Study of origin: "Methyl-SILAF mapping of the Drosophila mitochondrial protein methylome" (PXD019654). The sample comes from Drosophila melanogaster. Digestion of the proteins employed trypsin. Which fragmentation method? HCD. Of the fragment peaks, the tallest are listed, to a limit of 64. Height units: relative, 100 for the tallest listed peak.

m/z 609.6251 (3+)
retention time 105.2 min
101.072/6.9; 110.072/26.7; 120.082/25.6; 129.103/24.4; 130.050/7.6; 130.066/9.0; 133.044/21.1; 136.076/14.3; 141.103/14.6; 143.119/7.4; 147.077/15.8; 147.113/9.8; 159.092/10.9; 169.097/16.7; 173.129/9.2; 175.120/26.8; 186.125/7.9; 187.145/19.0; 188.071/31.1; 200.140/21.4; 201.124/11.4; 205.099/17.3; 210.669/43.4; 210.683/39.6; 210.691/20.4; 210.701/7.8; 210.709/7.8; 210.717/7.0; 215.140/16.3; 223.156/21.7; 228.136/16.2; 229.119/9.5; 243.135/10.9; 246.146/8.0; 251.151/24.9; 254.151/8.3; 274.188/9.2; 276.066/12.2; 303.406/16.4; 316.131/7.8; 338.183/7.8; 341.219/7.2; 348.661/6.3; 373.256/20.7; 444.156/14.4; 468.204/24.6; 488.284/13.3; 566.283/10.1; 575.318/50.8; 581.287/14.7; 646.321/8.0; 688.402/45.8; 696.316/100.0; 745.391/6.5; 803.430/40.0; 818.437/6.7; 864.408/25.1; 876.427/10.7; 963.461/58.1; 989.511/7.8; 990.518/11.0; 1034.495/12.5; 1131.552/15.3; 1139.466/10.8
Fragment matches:
110.072: immonium H
133.044: immonium C(cam)
141.103: int(PA-CO)
169.097: int(PA)
173.129: int(LS-CO)
175.120: y1
201.124: int(LS)
223.156: a2
229.119: int(LD)
251.151: b2
274.188: y2
276.066: int(C(+57.02)D)
348.661: b6^2
373.256: y3
444.156: int(DPAC(+57.02))
468.204: b4
488.284: y4
566.283: y10^2
575.318: y5
581.287: b5
688.402: y6
696.316: b6
803.430: y7
864.408: b8
963.461: y8
1034.495: y9
1131.552: y10
1139.466: b10
Candidate peptides:
#1 HIGC(+57.02)LDPAC(+57.02)DLSDVVR | 99%
Calculated mass: 1825.8451 Da | Precursor error: +4.6 ppm | Share of listed intensity explained: 57% | Cleavages seen: 13 of 15 | Protein: [Pyruvate dehydrogenase (acetyl-transferring)] kinase, mitochondrial (Pdk, P91622) | Organism: Drosophila melanogaster | Neutral mass: 1825.853 Da | Stretches of unproven order: H1-I2, G3-C4